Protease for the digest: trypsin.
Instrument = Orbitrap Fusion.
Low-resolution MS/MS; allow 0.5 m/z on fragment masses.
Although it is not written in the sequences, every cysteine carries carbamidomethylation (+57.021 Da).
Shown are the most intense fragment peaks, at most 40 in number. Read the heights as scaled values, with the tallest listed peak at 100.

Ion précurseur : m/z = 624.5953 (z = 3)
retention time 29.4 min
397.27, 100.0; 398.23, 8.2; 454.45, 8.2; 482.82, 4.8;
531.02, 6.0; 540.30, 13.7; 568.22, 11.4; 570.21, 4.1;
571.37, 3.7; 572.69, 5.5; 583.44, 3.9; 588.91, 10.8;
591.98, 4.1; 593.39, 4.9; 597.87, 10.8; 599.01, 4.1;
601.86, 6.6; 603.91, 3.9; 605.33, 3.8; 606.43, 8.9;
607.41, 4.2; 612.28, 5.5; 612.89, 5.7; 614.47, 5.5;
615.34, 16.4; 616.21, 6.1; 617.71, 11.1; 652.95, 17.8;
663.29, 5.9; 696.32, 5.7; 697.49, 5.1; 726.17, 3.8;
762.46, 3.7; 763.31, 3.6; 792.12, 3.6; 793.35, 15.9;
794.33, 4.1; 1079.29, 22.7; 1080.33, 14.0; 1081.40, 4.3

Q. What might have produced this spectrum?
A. FVACNADEGDPGAFMDR
Chance of being right: 99%
Next best: none

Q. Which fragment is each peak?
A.
* 568.22 = y4
* 696.32 = y6
* 793.35 = y7
* 397.27 = y7++
* 605.33 = y11++
* 663.29 = b6
* 482.82 = b9++
* 1079.29 = b10
* 540.30 = b10++
* 588.91 = b11++
* 617.71 = b12++
* 652.95 = b13++
* 454.45 = b8++ or y8++
* 794.33 = y7 M+1
* 1080.33 = b10 M+1

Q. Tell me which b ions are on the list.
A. b6, b9, b10, b11, b12 and b13.

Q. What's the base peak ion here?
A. The signal at m/z 397.27 is annotated y7++: the last 7 residues (PGAFMDR), charge 2+.